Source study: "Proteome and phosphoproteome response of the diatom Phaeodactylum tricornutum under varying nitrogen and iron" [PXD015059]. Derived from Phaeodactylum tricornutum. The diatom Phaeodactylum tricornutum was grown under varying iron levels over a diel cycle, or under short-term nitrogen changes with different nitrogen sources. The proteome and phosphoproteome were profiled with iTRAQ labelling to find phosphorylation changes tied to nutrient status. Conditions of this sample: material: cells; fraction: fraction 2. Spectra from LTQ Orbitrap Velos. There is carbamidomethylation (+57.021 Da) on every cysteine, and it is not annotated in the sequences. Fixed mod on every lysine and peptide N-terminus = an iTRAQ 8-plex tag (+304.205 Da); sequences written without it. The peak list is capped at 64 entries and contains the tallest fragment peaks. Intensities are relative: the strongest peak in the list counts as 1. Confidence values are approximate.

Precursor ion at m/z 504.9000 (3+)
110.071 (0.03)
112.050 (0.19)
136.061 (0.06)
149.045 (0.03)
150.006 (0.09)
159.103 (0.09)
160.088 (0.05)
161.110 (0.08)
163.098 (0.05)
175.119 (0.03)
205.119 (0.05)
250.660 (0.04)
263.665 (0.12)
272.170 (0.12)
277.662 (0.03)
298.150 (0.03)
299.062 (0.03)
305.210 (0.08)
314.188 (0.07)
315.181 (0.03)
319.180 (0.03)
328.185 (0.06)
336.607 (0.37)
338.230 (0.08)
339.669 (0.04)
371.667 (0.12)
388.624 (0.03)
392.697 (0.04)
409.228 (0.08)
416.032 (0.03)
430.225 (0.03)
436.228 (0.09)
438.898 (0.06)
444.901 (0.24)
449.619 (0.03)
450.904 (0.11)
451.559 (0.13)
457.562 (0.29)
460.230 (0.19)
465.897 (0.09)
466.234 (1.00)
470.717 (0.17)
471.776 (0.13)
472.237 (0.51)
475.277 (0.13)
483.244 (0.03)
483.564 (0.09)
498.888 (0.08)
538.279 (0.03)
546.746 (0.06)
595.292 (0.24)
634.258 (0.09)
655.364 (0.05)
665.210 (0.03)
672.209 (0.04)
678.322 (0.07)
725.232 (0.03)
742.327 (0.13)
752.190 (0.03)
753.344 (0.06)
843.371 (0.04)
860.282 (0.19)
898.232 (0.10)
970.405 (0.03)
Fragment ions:
110.071,imm. H
175.119,y1
205.119,y3 2+
272.170,y2
298.150,y5 2+
305.210,tag ion
339.669,y6-CH4SO 2+
371.667,y6 2+
409.228,y3
470.717,y8 2+
472.237,precursor-H3PO4 3+
475.277,b2-H3PO4
483.564,precursor-CH4SO 3+
498.888,precursor-H2O 3+
595.292,y5
678.322,y6-CH4SO
742.327,y6
753.344,b4-H2O
843.371,y7
Match: TS[Phospho]PTM[Oxidation]GEHPR
Estimated probability: 0.80
Other candidates: T[Phospho]SPTM[Oxidation]GEHPR 0.15
Neutral mass: 1511.678 Da